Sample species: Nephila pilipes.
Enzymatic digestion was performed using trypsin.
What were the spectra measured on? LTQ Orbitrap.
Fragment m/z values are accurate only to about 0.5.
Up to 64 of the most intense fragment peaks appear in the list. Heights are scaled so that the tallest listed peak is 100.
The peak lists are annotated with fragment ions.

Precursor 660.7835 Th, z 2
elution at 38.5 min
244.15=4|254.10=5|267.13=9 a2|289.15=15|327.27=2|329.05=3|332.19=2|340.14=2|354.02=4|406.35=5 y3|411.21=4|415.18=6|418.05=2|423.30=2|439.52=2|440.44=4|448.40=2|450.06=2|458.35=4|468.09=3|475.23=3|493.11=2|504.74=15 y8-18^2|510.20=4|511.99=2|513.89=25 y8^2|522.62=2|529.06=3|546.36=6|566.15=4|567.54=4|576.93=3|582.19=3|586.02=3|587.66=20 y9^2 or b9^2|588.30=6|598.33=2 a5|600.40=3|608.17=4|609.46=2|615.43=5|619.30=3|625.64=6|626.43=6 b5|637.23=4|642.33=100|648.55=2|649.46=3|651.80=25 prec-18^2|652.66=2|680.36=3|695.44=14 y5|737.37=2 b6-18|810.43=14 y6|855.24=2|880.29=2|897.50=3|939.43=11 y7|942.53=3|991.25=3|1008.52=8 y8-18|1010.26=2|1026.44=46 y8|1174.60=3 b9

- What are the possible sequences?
  FFSEDEC(cam)MKK (confidence 0.99)

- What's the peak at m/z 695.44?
  Ion: y5. m/z: 695.44. Corresponds to the last 5 residues (ECMKK), charge 1+.